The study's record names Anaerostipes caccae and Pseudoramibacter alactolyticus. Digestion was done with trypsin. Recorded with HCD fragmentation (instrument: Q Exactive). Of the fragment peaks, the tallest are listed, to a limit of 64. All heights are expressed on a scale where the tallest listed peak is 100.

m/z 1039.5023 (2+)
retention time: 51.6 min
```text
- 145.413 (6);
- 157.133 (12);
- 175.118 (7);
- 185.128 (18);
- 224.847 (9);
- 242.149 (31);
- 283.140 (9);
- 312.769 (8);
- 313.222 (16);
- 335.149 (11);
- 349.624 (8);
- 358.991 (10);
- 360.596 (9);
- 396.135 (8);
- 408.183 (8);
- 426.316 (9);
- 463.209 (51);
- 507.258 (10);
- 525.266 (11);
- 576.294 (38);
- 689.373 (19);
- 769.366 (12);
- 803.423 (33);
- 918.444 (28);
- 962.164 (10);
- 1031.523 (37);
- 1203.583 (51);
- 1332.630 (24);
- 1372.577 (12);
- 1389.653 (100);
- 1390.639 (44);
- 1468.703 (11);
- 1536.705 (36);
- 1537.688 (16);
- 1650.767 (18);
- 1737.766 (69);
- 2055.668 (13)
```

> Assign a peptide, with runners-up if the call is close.
1) AIGVSNFGEGDIDNILGAC[+57.0215]R | 0.99

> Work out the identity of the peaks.
b14 at 1389.653 | y16 at 1737.766 | y4 at 463.209 | y11 at 1203.583 | y5 at 576.294 | y9 at 1031.523 | y14 at 1536.705 | y7 at 803.423 | b3 at 242.149 | y8 at 918.444 | y12 at 1332.630 | b7 at 689.373 | y15 at 1650.767 | b2 at 185.128 | b14-NH3 at 1372.577 | a2 at 157.133 | y2 at 335.149 | b6-NH3 at 525.266 | y1 at 175.118